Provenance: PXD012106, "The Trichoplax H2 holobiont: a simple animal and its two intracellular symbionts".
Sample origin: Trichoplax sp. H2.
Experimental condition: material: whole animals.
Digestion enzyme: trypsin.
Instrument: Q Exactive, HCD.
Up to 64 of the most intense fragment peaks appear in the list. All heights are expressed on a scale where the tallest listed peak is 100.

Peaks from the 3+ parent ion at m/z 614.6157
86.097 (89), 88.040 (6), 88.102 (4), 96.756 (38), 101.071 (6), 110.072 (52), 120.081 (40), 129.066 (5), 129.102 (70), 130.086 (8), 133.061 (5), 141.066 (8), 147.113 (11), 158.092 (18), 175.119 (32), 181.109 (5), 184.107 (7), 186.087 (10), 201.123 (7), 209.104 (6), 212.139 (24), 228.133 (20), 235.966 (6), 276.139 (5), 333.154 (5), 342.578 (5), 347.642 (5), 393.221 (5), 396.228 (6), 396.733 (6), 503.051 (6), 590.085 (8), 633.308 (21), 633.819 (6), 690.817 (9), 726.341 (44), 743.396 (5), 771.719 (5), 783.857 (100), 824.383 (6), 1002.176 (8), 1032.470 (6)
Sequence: M[Oxidation]KDADSEEEIREAFR
Conf.: 0.99
PTMs: oxidation on M1
Elemental formula: C75H120N22O30S
Calculated monoisotopic mass: 1840.8261 Da
Intensity explained: 55%
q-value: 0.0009
Protein match: Calmodulin (TRIADDRAFT_37105, B3RJX8)
Location: 77-91
Neutral mass: 1840.825 Da
Order not shown by the fragments: M1-K2, S6-E9, I10-E12, A13-F14
Peaks accounted for: {"175.119": "y1", "393.221": "y3", "396.228": "y6++", "633.308": "y10++", "690.817": "y11++", "726.341": "y12++", "783.857": "y13++", "276.139": "b2", "158.092": "y1-NH3", "212.139": "b2-CH4SO", "86.097": "imm. L/I", "88.040": "imm. D", "120.081": "imm. F", "396.733": "y6++ isotope"}